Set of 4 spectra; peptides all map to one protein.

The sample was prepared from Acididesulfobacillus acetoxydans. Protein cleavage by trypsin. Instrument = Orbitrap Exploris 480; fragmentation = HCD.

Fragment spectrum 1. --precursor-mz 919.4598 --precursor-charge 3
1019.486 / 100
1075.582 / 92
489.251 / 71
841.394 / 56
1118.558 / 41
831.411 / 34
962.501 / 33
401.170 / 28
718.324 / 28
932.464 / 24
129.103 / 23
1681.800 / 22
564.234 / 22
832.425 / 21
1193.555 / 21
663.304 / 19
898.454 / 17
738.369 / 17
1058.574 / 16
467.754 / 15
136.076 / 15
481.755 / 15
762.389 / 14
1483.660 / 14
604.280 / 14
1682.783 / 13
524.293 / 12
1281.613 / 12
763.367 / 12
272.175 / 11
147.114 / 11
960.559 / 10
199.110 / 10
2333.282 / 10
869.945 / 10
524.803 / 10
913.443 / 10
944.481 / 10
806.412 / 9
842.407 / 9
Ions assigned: y1-18 = 129.10, Imm-Y = 136.08, y1 = 147.11, internal PT = 199.11, internal PTSD = 401.17, b8(2+) = 481.76, y4 = 489.25, internal PTSDY = 564.23, y5 = 604.28, internal PTSDYV = 663.30, y6 = 718.32, b13(2+) = 738.37, b6 = 762.39, y7 = 831.41, y15(2+) = 841.39, precursor-18(3+) = 913.44, y8 = 932.46, b8-18 = 944.48, b8 = 962.50, y9 = 1019.49, b9-17 = 1058.57, b9 = 1075.58, y10 = 1118.56, y11 = 1281.61, y13 = 1483.66, y15 = 1681.80
Proposed peptides:
* DKKQDFSLIPTSDYVSTLNDPNMK: very high, 99%

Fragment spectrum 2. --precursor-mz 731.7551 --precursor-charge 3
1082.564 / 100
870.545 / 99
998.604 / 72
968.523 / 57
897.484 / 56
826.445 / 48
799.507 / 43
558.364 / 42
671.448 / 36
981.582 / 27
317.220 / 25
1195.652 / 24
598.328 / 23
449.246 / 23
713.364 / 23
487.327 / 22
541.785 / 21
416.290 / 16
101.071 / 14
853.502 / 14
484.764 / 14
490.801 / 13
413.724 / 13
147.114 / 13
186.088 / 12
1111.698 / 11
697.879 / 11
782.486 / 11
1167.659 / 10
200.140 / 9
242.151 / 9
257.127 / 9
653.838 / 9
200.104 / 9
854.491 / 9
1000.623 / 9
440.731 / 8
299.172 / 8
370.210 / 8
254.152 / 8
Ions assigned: Imm-Q = 101.07, y1 = 147.11, internal AN = 186.09, internal QA = 200.10, internal IQ = 242.15, internal AAN = 257.13, internal ANI = 299.17, y3 = 317.22, internal LAAN = 370.21, b7(2+) = 413.72, y4 = 416.29, b8-17(2+) = 440.73, b8(2+) = 449.25, b9(2+) = 484.76, y5 = 487.33, b10(2+) = 541.79, y6 = 558.36, b11(2+) = 598.33, y7 = 671.45, b13(2+) = 697.88, b6 = 713.36, y8-17 = 782.49, y8 = 799.51, b7 = 826.45, y9 = 870.55, b8 = 897.48, b9 = 968.52, y10-17 = 981.58, y10 = 998.60, b10 = 1082.56, y11 = 1111.70, a11 = 1167.66, b11 = 1195.65
Proposed peptides:
* NDIRDVLAANIQAQLAAVGIK: very high, 99%

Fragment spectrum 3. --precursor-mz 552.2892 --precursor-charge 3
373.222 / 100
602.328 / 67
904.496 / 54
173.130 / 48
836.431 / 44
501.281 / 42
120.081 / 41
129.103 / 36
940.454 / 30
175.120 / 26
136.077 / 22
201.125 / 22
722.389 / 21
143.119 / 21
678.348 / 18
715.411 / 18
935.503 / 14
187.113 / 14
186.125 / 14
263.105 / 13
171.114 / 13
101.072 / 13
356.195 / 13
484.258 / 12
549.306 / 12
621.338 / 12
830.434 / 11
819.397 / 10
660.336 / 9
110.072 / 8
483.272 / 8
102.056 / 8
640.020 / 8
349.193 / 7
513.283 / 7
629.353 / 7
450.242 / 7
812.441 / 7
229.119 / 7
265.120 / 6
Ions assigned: Imm-Q = 101.07, Imm-E = 102.06, Imm-F = 120.08, Imm-Y = 136.08, internal TV-28 = 173.13, y1 = 175.12, b2 = 186.13, y3(2+) = 187.11, internal TV = 201.13, internal VE = 229.12, internal FD = 263.11, internal YT = 265.12, b3 = 349.19, y3-17 = 356.20, y3 = 373.22, b4 = 450.24, y4-18 = 483.27, y4-17 = 484.26, y4 = 501.28, b5 = 549.31, y5 = 602.33, b6-18 = 660.34, b6 = 678.35, y6 = 715.41, y7-18 = 812.44, y7 = 830.43, b8 = 940.45
Proposed peptides:
* GKYTVEFDLTQPTR: very high, 99%

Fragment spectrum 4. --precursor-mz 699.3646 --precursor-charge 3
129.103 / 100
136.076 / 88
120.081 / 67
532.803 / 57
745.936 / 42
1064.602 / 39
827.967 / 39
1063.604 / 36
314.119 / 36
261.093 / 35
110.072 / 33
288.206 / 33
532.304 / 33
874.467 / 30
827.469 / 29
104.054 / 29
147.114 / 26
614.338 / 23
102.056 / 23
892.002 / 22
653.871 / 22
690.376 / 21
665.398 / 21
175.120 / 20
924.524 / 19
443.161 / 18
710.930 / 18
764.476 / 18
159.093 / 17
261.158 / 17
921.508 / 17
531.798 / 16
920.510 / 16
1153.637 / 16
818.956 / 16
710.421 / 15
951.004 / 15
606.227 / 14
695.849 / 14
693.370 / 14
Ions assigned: Imm-E = 102.06, Imm-M = 104.05, y1-18 = 129.10, Imm-Y = 136.08, y1 = 147.11, internal ME = 261.09, y2 = 261.16, b3 = 314.12, b4 = 443.16, y9(2+) = 532.30, b5 = 606.23, y11(2+) = 653.87, y5 = 665.40, precursor-18(3+) = 693.37, y12(2+) = 710.42, y13(2+) = 745.94, y6 = 764.48, y14-17(2+) = 818.96, y14(2+) = 827.47, y14(2+)+i = 827.97, y15(2+) = 892.00, y9 = 1063.60, y9+i = 1064.60
Proposed peptides:
* [Gln->pyro-Glu]-QAMEYAIDKDALVKLYNK: very high, 99%

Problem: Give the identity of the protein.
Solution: Heme-binding protein A (DEACI_2838, A0A8S0Y3K4).

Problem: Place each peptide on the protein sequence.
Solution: GKYTVEFDLTQPTR (178-191), DKKQDFSLIPTSDYVSTLNDPNMK (281-304), QAMEYAIDKDALVKLYNK (334-351), NDIRDVLAANIQAQLAAVGIK (405-425).

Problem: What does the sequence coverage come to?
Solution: 77 of 564 residues (14%).